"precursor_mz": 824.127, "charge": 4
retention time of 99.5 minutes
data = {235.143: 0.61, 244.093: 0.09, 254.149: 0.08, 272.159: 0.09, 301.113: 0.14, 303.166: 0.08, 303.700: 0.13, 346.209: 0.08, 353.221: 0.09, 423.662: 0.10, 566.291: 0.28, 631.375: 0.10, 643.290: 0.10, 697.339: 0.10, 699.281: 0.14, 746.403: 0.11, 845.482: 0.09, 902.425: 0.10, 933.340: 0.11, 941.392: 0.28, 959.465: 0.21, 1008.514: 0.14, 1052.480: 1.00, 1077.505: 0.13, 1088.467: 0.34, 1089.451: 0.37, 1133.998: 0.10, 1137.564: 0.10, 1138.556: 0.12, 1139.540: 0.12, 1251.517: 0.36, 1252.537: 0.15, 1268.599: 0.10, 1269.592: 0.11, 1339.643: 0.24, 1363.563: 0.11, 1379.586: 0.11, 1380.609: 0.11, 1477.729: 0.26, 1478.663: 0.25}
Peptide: HFNNGEM[Oxidation]SVGLTVIDGQVQYFDEMGYQAK
Certainty: fairly high
Competing matches: none
Modified residues: oxidation on M7; Theoretical neutral mass: 3292.4805 Da; Explained intensity: 40%; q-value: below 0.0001; Species: Streptococcus mutans; Measured neutral mass: 3292.479 Da; Order not fixed by the main ion series: H1-E6, V9-G10, L11-Q17, D22-E23, G25-Y26, Q27-K29
Interpreted peaks: 254.149 [internal-GLT-H2O], 272.159 [internal-GLT], 301.113 [internal-NGE], 346.209 [y3], 423.662 [b7 2+], 566.291 [y5], 643.290 [b12-H2O 2+], 697.339 [y6], 699.281 [b6], 933.340 [b8], 941.392 [y8], 1088.467 [y9], 1089.451 [b10], 1251.517 [y10], 1379.586 [y11], 1478.663 [y12]

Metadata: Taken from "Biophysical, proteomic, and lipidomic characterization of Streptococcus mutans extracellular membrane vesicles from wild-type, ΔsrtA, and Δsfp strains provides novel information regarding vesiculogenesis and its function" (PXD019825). The sample analysed here came from Streptococcus mutans serotype C. Streptococcus mutans wild type and deletion mutants of sortase A and the 4'-phosphopantetheinyl transferase Sfp were compared. These runs are the proteomes of cytoplasmic membrane preparations from each strain. The design tests how the gene deletions change the membrane proteome. Recorded for this sample: material: cytoplasmic membrane; medium: Terleckyj defined medium; genotype: srtA deletion. The proteins were cleaved with trypsin. Source instrument: Q Exactive HF.